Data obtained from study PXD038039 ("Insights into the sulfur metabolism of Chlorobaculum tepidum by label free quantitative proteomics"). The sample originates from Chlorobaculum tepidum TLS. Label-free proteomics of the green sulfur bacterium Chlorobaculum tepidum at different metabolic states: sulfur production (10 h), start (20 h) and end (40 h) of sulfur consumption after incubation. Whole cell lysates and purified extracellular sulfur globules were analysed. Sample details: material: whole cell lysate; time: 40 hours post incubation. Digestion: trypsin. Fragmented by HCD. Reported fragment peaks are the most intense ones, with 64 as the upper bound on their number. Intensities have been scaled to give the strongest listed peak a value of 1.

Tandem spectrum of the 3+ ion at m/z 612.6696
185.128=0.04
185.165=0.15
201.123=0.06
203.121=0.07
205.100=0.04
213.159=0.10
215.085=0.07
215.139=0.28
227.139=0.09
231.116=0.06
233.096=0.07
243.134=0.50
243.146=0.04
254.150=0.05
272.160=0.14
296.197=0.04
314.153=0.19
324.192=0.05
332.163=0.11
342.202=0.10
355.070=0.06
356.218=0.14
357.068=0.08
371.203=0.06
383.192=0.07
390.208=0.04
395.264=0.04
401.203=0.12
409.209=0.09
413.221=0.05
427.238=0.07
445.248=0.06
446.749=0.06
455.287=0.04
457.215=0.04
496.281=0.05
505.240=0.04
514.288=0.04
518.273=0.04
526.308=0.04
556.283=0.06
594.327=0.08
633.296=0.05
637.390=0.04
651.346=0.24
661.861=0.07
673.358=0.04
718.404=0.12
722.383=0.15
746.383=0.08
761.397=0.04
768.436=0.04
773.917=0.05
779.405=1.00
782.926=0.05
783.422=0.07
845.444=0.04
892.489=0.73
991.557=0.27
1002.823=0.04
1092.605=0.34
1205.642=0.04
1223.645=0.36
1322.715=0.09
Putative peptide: SALELVMTVIGAGGKFDK (prob. 0.99)
Mods: none
Elemental formula: C82H138N20O25S
Calculated monoisotopic mass: 1834.9863 Da
Precursor error: +0.4 ppm
Share of listed intensity explained: 87%
Bond coverage: 12 of 17
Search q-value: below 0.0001
Precursor neutral mass: 1834.987 Da
Order taken from the database: S1-L3, G14-K15, F16-K18
Peaks accounted for: 185.128 is internal-AL, 185.165 is internal-LV-28, 201.123 is internal-TV, 203.121 is internal-VM-28, 205.100 is internal-MT-28, 213.159 is internal-LV, 215.085 is internal-MT-18, 215.139 is internal-LE-28, 231.116 is internal-VM, 233.096 is internal-MT, 243.134 is internal-LE, 243.146 is internal-GGK, 254.150 is b3-18, 272.160 is b3, 314.153 is internal-VMT-18, 324.192 is internal-ELV-18, 332.163 is internal-VMT, 342.202 is internal-ELV, 356.218 is internal-LEL, 383.192 is b4-18, 390.208 is y8(2+), 401.203 is b4, 409.209 is y3, 445.248 is internal-LVMT, 446.749 is y9(2+), 455.287 is internal-LELV, 496.281 is y10(2+), 514.288 is b5, 594.327 is y5, 651.346 is y6, 661.861 is y13(2+), 718.404 is y14(2+), 722.383 is y7, 761.397 is y8-18, 773.917 is y15-18(2+), 779.405 is y8, 782.926 is y15(2+), 783.422 is y15(2+) 13C, 845.444 is b8, 892.489 is y9, 991.557 is y10, 1092.605 is y11, 1205.642 is y12-18, 1223.645 is y12, 1322.715 is y13